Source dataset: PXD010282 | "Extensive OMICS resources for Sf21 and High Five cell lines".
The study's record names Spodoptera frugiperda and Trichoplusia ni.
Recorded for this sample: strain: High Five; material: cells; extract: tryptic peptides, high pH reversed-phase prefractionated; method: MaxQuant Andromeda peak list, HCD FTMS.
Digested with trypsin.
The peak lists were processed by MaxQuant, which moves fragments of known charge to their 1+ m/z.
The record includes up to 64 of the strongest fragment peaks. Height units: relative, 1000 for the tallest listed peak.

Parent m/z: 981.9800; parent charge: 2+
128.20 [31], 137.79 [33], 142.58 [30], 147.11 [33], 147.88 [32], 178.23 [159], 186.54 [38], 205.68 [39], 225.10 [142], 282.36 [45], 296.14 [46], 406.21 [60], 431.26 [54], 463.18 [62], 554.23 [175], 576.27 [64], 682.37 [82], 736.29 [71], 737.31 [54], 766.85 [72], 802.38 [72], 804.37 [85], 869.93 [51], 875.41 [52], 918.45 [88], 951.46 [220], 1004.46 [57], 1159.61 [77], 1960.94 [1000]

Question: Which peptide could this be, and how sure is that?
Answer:
#1 SHAEELHAEISNVDANVK | 99%

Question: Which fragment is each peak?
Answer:
y1	147.11
b2	225.10
b3	296.14
y4	431.26
b5	554.23
b14^2	766.85
b15^2	802.38
b7	804.37
y16^2	869.93
b8	875.41
b9	1004.46
y11	1159.61

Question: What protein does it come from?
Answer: Exocyst complex component (LOC118264043, A0A9R0CX80, Spodoptera frugiperda), residues 70 to 87 (shared; other genes: 2).

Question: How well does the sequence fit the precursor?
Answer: Calculated m/z 981.9794 implies an error of +0.6 ppm.

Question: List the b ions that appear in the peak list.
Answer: b2, b3, b5, b7, b8, b9, b14 and b15.